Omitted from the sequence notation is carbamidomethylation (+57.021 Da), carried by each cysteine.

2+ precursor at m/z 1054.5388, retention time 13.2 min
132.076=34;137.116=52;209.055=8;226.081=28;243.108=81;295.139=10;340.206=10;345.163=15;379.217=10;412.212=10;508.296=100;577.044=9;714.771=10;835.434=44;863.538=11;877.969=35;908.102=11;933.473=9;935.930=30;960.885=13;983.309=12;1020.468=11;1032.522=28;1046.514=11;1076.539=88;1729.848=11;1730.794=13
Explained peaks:
340.206 y3
508.296 y5
835.434 y8
1076.539 y11
1729.848 y18
933.473 y19(2+)
243.108 b2
379.217 b3
1032.522 b10
137.116 y1-H2O
226.081 b2-NH3
Interpretation: NQK[Label:13C(6)15N(2)]PSQVNGAPGSPTEPAGQK[Label:13C(6)15N(2)]
Confidence in the match: 0.90
Modifications: a heavy SILAC label on K3 and a heavy SILAC label on K21; Elemental formula: C75[13C]12H142N24[15N]4O32; Theoretical neutral mass: 2107.0629 Da; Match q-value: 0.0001; Taxon: Homo sapiens; Neutral mass: 2107.063 Da; Residues the ladder does not order: N1-Q2, P4-A10, P11-S13, P14-E16, P17-A18, G19-K21

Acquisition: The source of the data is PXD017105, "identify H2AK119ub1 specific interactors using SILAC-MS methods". This sample is of Homo sapiens origin. Experimental condition: strain: HEK293T; material: nuclear extract pull-down; extract: mononucleosome pull-down, in-gel digest; bait: H2AK119ub1 mononucleosome and unmodified H2A mononucleosome mixed. The protease used was trypsin. Acquisition details: instrument Q Exactive, fragmentation HCD.